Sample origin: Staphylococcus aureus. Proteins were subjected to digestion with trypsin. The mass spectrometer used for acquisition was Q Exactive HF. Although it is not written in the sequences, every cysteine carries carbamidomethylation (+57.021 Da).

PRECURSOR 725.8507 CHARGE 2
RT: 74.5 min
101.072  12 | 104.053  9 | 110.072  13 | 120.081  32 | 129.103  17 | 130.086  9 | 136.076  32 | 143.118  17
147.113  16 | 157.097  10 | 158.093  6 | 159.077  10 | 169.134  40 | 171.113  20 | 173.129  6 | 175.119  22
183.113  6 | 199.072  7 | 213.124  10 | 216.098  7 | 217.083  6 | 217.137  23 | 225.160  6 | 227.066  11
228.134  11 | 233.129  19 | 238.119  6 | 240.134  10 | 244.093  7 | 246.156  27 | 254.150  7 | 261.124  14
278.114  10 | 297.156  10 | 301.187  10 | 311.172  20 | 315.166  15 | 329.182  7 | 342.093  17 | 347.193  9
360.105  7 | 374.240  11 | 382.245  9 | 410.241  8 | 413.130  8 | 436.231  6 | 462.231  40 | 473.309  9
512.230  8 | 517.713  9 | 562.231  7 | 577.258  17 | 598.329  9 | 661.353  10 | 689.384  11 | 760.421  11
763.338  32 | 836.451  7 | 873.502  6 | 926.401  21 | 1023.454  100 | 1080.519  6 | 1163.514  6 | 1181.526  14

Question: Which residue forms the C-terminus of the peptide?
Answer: That is arginine (R).

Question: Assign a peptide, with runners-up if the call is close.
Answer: VGLGTPYWDSEAR - 99%

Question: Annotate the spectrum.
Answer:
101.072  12 unassigned | 104.053  9 unassigned | 110.072  13 unassigned | 120.081  32 unassigned | 129.103  17 a2 | 130.086  9 unassigned | 136.076  32 Y immonium | 143.118  17 unassigned
147.113  16 unassigned | 157.097  10 b2 | 158.093  6 y1-NH3 | 159.077  10 unassigned | 169.134  40 unassigned | 171.113  20 unassigned | 173.129  6 unassigned | 175.119  22 y1
183.113  6 unassigned | 199.072  7 unassigned | 213.124  10 unassigned | 216.098  7 unassigned | 217.083  6 unassigned | 217.137  23 unassigned | 225.160  6 unassigned | 227.066  11 unassigned
228.134  11 GLG internal | 233.129  19 unassigned | 238.119  6 unassigned | 240.134  10 unassigned | 244.093  7 unassigned | 246.156  27 y2 | 254.150  7 unassigned | 261.124  14 unassigned
278.114  10 unassigned | 297.156  10 unassigned | 301.187  10 unassigned | 311.172  20 unassigned | 315.166  15 unassigned | 329.182  7 GLGT internal | 342.093  17 unassigned | 347.193  9 unassigned
360.105  7 unassigned | 374.240  11 unassigned | 382.245  9 unassigned | 410.241  8 b5-H2O | 413.130  8 unassigned | 436.231  6 unassigned | 462.231  40 y4 | 473.309  9 unassigned
512.230  8 y8++ | 517.713  9 unassigned | 562.231  7 PYWD internal | 577.258  17 y5 | 598.329  9 unassigned | 661.353  10 unassigned | 689.384  11 unassigned | 760.421  11 unassigned
763.338  32 y6 | 836.451  7 unassigned | 873.502  6 unassigned | 926.401  21 y7 | 1023.454  100 y8 | 1080.519  6 unassigned | 1163.514  6 y10-H2O | 1181.526  14 y10

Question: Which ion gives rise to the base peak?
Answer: The signal at m/z 1023.454 is annotated y8: the last 8 residues (PYWDSEAR), charge 1+.

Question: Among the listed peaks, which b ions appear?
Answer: b2.

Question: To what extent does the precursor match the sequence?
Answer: A theoretical m/z of 725.8517 puts the error at -1.4 ppm.

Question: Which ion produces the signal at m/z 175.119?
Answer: The ion y1 gives the peak at m/z 175.119; it corresponds to the last residue (R), charge 1+.